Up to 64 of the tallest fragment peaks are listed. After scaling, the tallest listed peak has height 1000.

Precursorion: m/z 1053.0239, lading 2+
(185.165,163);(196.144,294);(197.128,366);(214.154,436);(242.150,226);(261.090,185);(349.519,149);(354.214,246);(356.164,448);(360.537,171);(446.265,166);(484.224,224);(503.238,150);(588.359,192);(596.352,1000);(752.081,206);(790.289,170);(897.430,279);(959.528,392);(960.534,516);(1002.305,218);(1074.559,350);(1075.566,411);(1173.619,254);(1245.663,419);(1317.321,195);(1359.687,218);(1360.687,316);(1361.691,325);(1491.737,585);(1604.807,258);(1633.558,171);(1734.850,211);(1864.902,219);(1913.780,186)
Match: QIMELMDAVDSYIPQPVR (good)
Modifications: none; Calculated mass: 2104.0333 Da; Share of listed intensity explained: 47%; Bond coverage: 6 of 17; Protein match: Elongation factor Tu (tuf, Q8KAH0); Protein's organism: Chlorobaculum tepidum; Order taken from the database: Q1-I2, M3-M6, D7-A8, S11-I13, P14-R18
Ion assignments:
(185.165,163) none;(196.144,294) none;(197.128,366) none;(214.154,436) a2;(242.150,226) b2;(261.090,185) none;(349.519,149) none;(354.214,246) y3-NH3;(356.164,448) b3-NH3;(360.537,171) none;(446.265,166) none;(484.224,224) b4-H2O;(503.238,150) none;(588.359,192) none;(596.352,1000) y5;(752.081,206) none;(790.289,170) none;(897.430,279) none;(959.528,392) y8;(960.534,516) none;(1002.305,218) none;(1074.559,350) y9;(1075.566,411) y9 isotope;(1173.619,254) y10;(1245.663,419) none;(1317.321,195) none;(1359.687,218) y12;(1360.687,316) y12 isotope;(1361.691,325) y12 2nd isotope;(1491.737,585) none;(1604.807,258) none;(1633.558,171) none;(1734.850,211) none;(1864.902,219) none;(1913.780,186) none

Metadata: Sampled organism(s): Chlorobaculum tepidum TLS. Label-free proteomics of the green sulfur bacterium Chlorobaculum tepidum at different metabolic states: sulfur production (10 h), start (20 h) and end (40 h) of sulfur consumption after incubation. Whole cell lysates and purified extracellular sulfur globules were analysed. Experimental condition: material: whole cell lysate; time: 40 hours post incubation. The peptides come from proteins digested with trypsin. Fragmentation was carried out by HCD.